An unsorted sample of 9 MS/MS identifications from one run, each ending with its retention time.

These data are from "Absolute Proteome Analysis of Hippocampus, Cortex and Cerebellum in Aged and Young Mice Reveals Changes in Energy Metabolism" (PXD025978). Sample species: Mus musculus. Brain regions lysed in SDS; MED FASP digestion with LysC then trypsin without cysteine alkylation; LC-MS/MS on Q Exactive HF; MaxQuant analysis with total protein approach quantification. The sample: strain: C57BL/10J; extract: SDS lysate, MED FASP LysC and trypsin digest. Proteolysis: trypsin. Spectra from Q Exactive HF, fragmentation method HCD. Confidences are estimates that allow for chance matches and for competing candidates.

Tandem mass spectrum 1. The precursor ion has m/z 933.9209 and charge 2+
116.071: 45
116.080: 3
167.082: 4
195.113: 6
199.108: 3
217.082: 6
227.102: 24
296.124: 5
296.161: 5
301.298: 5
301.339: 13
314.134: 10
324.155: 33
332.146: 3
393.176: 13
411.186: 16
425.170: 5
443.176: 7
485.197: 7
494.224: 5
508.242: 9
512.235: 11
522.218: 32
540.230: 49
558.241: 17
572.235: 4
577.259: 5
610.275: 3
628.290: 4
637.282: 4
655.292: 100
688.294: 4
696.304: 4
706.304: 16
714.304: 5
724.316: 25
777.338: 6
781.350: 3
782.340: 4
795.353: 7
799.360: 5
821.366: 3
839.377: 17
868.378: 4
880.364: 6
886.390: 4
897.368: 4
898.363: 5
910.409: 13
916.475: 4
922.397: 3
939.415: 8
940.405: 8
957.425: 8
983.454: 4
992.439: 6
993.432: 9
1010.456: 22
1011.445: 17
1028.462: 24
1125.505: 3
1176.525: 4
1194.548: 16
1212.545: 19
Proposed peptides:
- LGGSPTN(deam)GNSAAPSPPESEP - 0.90
Assigned peaks: {"y1": 116.07, "y3": 332.15, "y5": 558.24, "y6": 655.29, "y8": 839.38, "y9": 910.41, "b7": 628.29, "b9": 799.36, "b10": 886.39, "b11": 957.43, "b12": 1028.46, "b13": 1125.51, "b14": 1212.55, "y2-H2O": 227.10, "y3-H2O": 314.13, "y4-H2O": 443.18, "y5-H2O": 540.23, "y6-H2O": 637.28, "y7-H2O": 724.32, "y8-H2O": 821.37, "b7-H2O": 610.28, "b9-H2O": 781.35, "b9-NH3": 782.34, "b10-H2O": 868.38, "b11-H2O": 939.42, "b11-NH3": 940.41, "b12-H2O": 1010.46, "b12-NH3": 1011.45, "b14-H2O": 1194.55, "int PP": 195.11, "int PT": 199.11, "int TN(deam)": 217.08, "int PPE": 324.16, "int SPPE": 411.19, "int PTN(deam)GN": 485.20, "int PSPPE": 508.24}
tR = 54.5 min

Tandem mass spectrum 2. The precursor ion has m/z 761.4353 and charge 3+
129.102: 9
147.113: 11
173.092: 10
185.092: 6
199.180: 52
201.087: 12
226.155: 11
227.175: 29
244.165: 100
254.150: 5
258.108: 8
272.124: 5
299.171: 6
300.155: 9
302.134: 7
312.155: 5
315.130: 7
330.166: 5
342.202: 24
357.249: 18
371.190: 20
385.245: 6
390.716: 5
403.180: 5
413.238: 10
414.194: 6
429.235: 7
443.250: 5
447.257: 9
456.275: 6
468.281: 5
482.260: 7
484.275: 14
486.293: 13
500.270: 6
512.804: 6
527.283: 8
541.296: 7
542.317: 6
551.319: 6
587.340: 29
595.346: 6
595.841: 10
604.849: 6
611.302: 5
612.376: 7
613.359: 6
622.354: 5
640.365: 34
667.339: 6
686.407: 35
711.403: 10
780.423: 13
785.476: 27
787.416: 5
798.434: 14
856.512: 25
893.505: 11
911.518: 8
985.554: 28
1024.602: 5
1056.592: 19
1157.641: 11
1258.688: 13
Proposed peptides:
- LLDAAGVASLLTTAEAVVTEIPK - 0.99
Assigned peaks: {"y1": 147.11, "y2": 244.17, "y3": 357.25, "y4": 486.29, "y5": 587.34, "y6": 686.41, "y7": 785.48, "y8": 856.51, "y9": 985.55, "y10": 1056.59, "y11": 1157.64, "y12": 1258.69, "b2": 227.18, "b3": 342.20, "b4": 413.24, "b5": 484.28, "b6": 541.30, "b7": 640.37, "b8": 711.40, "b9": 798.43, "b10": 911.52, "b11": 1024.60, "y1-H2O": 129.10, "y2-H2O": 226.16, "y4-H2O": 468.28, "b7-H2O": 622.35, "b9-H2O": 780.42, "b10-H2O": 893.51, "a2": 199.18, "a4": 385.25, "int TA": 173.09, "int AE": 201.09, "int DAA": 258.11, "int AEA": 272.12, "int AAGV": 299.17, "int LDA": 300.16, "int TAE": 302.13, "int VTE-H2O": 312.16, "int DAAG": 315.13, "int VTE": 330.17, "int LDAA": 371.19, "int TTAE": 403.18, "int VVTE": 429.24, "int VTEI": 443.25}
tR = 106.9 min

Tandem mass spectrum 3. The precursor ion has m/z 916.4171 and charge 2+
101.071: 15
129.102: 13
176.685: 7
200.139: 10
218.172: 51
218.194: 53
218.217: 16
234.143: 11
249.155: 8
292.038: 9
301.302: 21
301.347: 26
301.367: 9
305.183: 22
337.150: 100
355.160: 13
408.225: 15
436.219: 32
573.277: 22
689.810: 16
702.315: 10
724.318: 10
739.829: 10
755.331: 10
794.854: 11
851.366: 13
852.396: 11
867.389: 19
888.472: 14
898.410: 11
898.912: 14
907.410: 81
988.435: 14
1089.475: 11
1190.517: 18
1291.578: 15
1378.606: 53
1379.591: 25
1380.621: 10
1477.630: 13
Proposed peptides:
- EPQVSTTTHYN(deam)HMGTK - 0.95
Assigned peaks: {"y3": 305.18, "y4": 436.22, "y5": 573.28, "y7": 851.37, "y8": 988.44, "y9": 1089.48, "y10": 1190.52, "y11": 1291.58, "y12": 1378.61, "y12^2+": 689.81, "b3": 355.16, "y1-H2O": 129.10, "y14-NH3^2+": 794.85, "b3-H2O": 337.15, "b12-NH3": 1379.59, "b13-H2O^2+": 755.33, "precursor-H2O^2+": 907.41, "imm. Q": 101.07}
tR = 29.3 min

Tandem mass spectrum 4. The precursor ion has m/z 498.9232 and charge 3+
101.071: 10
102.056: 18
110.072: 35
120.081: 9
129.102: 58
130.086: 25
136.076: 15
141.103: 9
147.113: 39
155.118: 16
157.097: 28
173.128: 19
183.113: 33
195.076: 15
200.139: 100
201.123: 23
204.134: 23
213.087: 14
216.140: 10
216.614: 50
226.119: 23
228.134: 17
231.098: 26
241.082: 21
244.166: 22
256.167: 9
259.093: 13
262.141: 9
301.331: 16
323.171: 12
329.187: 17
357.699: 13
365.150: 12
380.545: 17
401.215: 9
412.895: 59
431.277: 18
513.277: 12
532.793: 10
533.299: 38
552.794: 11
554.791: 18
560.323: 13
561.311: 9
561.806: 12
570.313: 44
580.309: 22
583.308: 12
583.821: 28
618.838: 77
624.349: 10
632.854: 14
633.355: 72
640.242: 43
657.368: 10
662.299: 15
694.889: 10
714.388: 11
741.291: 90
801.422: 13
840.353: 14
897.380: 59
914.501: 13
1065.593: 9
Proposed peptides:
- EEPPQLSGPEAGRK - 0.99
Assigned peaks: {"y1": 147.11, "y4": 431.28, "y4^2+": 216.14, "y6": 657.37, "y6^2+": 329.19, "y7": 714.39, "y7^2+": 357.70, "y8": 801.42, "y8^2+": 401.22, "y9": 914.50, "y11^2+": 570.31, "y11^3+": 380.55, "y12^2+": 618.84, "y12^3+": 412.90, "b2": 259.09, "y1-H2O": 129.10, "y1-NH3": 130.09, "y10-NH3^2+": 513.28, "y11-H2O^2+": 561.31, "b2-H2O": 241.08, "a1": 102.06, "a2": 231.10, "int PPQ": 323.17, "int PPQLSG": 580.31, "imm. Q": 101.07}
tR = 32.3 min

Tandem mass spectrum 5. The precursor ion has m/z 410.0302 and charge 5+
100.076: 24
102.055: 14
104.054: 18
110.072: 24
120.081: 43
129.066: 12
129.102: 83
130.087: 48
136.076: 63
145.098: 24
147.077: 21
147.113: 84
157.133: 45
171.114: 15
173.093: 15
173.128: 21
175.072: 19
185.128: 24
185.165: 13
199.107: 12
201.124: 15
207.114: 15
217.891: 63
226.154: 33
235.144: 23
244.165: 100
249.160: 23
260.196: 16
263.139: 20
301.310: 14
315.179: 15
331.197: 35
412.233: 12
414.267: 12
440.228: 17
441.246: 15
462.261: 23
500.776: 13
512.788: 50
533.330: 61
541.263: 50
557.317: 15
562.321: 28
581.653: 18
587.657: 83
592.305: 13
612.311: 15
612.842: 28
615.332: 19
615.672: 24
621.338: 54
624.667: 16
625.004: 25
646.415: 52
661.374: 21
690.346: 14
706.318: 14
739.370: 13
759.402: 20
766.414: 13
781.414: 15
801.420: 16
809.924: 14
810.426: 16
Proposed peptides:
- IATGRPEPTVTWRHISPK - 0.99
Assigned peaks: {"y1": 147.11, "y2": 244.17, "y3": 331.20, "y7^2+": 462.26, "y8^2+": 512.79, "y9^2+": 562.32, "y10^2+": 612.84, "y11^2+": 661.37, "y11^3+": 441.25, "y15^3+": 587.66, "y16^3+": 621.34, "b2": 185.13, "y1-H2O": 129.10, "y1-NH3": 130.09, "y2-H2O": 226.15, "a2": 157.13, "int TGR": 315.18, "int TGRP": 412.23, "imm. E": 102.06, "imm. H": 110.07}
tR = 44.6 min

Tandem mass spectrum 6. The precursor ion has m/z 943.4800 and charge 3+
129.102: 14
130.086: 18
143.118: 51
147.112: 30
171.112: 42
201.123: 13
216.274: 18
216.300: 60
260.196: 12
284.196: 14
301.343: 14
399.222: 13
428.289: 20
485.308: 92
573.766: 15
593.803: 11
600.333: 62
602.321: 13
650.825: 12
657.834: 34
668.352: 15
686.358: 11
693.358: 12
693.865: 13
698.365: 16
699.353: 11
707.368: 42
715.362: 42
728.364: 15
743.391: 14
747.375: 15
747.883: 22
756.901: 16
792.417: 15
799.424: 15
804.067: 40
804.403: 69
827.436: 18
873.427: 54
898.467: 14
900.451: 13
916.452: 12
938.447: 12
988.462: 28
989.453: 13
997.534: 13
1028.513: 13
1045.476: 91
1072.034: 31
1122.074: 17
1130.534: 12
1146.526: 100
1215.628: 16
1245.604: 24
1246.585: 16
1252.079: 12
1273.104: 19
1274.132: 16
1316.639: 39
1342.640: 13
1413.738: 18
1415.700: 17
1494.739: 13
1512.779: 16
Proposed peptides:
- GIIDSTVSEQRQVVAVTGDGTN(deam)DGPALK - 0.99
Assigned peaks: {"y1": 147.11, "y2": 260.20, "y4": 428.29, "y5": 485.31, "y6": 600.33, "y7": 715.36, "y9": 873.43, "y10": 988.46, "y11": 1045.48, "y12": 1146.53, "y12^2+": 573.77, "y13": 1245.60, "y14": 1316.64, "y15": 1415.70, "y20^2+": 1028.51, "y21^2+": 1072.03, "y25^2+": 1273.10, "b2": 171.11, "b3": 284.20, "b4": 399.22, "b11^2+": 593.80, "b12^2+": 657.83, "b13": 1413.74, "b13^2+": 707.37, "b14": 1512.78, "b14^2+": 756.90, "b15^2+": 792.42, "y1-H2O": 129.10, "y1-NH3": 130.09, "y15-H2O^2+": 699.35, "b7-H2O": 668.35, "b13-H2O^2+": 698.37, "a2": 143.12, "int TV": 201.12}
tR = 80.0 min

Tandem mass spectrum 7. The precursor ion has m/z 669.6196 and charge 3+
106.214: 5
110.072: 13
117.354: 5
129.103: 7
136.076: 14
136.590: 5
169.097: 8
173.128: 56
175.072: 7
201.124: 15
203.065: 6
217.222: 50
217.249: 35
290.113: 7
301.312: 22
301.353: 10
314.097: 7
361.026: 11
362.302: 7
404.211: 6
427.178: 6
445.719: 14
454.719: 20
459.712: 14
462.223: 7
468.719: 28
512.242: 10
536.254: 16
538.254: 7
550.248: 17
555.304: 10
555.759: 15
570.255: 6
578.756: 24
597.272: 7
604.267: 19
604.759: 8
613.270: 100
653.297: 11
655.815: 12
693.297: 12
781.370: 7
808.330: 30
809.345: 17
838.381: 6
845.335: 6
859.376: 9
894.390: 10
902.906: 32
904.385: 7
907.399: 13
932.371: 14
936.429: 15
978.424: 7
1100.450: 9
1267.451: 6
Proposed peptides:
- DSEDNRQSPAVN(deam)SSDQEK - 0.98
Assigned peaks: {"y3": 404.21, "y6": 693.30, "y7": 808.33, "y8": 907.40, "y9": 978.42, "y10^2+": 538.25, "y15^2+": 838.38, "y16^2+": 902.91, "b2": 203.07, "b7": 845.34, "b8": 932.37, "b10": 1100.45, "y1-H2O": 129.10, "y16-NH3^2+": 894.39, "b3-H2O": 314.10, "a2": 175.07}
tR = 17.6 min

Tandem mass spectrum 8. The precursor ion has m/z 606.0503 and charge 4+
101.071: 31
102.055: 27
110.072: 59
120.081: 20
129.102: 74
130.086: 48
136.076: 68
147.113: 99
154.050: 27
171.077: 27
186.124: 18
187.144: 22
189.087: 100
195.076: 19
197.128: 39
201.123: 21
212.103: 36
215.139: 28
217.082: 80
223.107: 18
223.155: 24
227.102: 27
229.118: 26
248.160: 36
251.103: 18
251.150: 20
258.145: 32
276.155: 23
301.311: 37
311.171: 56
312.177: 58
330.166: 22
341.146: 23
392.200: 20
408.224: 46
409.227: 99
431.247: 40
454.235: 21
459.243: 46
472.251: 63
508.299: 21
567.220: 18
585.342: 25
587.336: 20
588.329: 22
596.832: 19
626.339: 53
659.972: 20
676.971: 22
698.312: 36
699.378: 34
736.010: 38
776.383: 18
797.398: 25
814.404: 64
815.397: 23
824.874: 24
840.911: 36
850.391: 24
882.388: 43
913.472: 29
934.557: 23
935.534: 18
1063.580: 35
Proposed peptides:
- NPEITTNRFYGSQVN(deam)NISHTK - 0.90
- NPEITTNRFYGSQVNN(deam)ISHTK - 0.05
Assigned peaks (best match): {"y1": 147.11, "y2": 248.16, "y4": 472.25, "y6": 699.38, "y7": 814.40, "y8": 913.47, "b2": 212.10, "b3": 341.15, "y1-H2O": 129.10, "y1-NH3": 130.09, "b2-NH3": 195.08, "imm. Q": 101.07, "imm. E": 102.06, "imm. H": 110.07, "imm. F": 120.08, "imm. Y": 136.08}
tR = 53.0 min

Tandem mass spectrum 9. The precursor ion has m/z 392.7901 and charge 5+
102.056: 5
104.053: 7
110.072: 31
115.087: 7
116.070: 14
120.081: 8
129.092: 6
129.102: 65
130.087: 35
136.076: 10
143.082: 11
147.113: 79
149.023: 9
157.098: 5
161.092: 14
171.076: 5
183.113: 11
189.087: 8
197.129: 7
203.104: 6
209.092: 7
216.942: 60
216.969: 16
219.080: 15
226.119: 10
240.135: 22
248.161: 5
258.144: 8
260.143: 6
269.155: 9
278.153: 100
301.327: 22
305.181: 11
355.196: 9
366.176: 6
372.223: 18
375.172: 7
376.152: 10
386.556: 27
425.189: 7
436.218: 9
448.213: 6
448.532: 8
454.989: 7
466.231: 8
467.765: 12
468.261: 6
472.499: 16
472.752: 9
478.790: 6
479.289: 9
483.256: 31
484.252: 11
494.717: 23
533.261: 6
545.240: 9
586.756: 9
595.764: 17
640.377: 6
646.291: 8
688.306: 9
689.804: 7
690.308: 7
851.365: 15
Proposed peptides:
- KEPQVSTTTHYN(deam)HMGTK - 0.95
Assigned peaks: {"y1": 147.11, "y2": 248.16, "y3": 305.18, "y4": 436.22, "y6": 688.31, "y7": 851.37, "y8^2+": 494.72, "y9^2+": 545.24, "y10^2+": 595.76, "y11^2+": 646.29, "y12^2+": 689.80, "b2": 258.14, "b3": 355.20, "b4": 483.26, "y1-H2O": 129.10, "y1-NH3": 130.09, "y2-NH3^2+": 116.07, "y10-H2O^2+": 586.76, "b2-H2O": 240.14, "b4-NH3": 466.23, "imm. E": 102.06, "imm. M": 104.05, "imm. H": 110.07, "imm. Y": 136.08, "y12^2+ isotope": 690.31}
tR = 23.3 min